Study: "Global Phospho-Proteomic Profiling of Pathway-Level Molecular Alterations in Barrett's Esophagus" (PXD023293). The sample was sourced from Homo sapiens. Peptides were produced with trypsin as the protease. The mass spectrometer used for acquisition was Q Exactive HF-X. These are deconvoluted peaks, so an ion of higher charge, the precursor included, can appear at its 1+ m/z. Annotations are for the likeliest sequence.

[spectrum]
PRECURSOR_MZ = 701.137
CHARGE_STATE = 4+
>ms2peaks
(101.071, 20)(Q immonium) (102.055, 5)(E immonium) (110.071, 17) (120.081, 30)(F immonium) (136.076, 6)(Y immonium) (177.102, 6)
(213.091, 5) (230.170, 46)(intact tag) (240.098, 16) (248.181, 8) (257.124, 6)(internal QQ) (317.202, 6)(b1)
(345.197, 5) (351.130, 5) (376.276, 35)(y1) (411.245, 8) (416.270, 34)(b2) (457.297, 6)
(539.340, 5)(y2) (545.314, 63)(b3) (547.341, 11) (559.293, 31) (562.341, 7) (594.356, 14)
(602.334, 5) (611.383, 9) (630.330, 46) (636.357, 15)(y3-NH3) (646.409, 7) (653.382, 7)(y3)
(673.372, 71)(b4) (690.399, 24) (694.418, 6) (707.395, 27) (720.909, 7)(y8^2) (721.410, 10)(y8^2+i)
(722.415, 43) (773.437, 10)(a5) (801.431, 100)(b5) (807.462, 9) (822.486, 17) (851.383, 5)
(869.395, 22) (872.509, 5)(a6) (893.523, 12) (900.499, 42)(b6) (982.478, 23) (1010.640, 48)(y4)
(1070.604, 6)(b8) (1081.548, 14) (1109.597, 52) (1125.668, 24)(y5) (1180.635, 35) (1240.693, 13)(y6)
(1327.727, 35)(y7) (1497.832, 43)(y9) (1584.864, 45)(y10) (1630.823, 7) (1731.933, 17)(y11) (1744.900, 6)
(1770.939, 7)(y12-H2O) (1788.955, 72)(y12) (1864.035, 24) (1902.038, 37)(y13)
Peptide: [+229.1629]-SVEQQVIGFSGLSDDK[+229.1629]NYK[+229.1629] 0.99
Mods: a TMT 6/10/11-plex tag on the N-terminus, a TMT 6/10/11-plex tag on K16 and a TMT 6/10/11-plex tag on K19
Elemental formula: C116[13C]12H204N27[15N]3O39
Intensity explained: 62%